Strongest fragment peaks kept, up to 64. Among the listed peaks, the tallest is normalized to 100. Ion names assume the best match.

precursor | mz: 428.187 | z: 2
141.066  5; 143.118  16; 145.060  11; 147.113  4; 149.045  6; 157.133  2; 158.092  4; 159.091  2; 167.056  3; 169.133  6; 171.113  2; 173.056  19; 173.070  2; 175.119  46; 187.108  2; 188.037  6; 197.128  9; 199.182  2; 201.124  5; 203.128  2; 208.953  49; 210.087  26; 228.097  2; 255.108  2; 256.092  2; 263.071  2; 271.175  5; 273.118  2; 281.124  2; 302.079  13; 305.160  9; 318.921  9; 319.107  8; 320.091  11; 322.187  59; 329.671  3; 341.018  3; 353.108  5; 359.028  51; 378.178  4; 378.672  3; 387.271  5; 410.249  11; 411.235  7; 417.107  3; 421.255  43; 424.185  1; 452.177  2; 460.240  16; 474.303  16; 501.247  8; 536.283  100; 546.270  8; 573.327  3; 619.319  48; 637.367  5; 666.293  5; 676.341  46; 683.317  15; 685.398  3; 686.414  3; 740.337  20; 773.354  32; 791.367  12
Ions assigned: y1 (175.119), y2 (322.187), y3 (421.255), y4 (536.283), y5 (683.317), y6 (740.337), b2 (173.056), b3 (320.091), y1-NH3 (158.092), y2-NH3 (305.160), y5-CH4SO (619.319), y5-NH3 (666.293), y6-CH4SO (676.341), b3-CH4SO (256.092), b3-H2O (302.079), b4-H2O (417.107), a2 (145.060), M[+15.9949]D internal (263.071)
Match: N[+0.9840]GM[+15.9949]DVFR (confidence 0.99)
Theoretical neutral mass: 854.3593 Da
Matched intensity: 54%
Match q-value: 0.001
From protein: Pyruvate carboxylase 1 (pyc-1, O17732)
Protein positions: 665-671
Measured neutral mass: 854.359 Da
Order not fixed by the main ion series: none

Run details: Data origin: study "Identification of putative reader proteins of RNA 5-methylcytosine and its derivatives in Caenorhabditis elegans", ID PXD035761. Material from Caenorhabditis elegans was analysed. Sample details: material: whole worm lysate, RNA bait pulldown; time: gravid adult; medium: NGM plates with E. coli HB101. enzyme=trypsin. Mass spectrometer used: Q Exactive. Where isotope peaks gave a fragment's charge, it was converted to its singly charged m/z.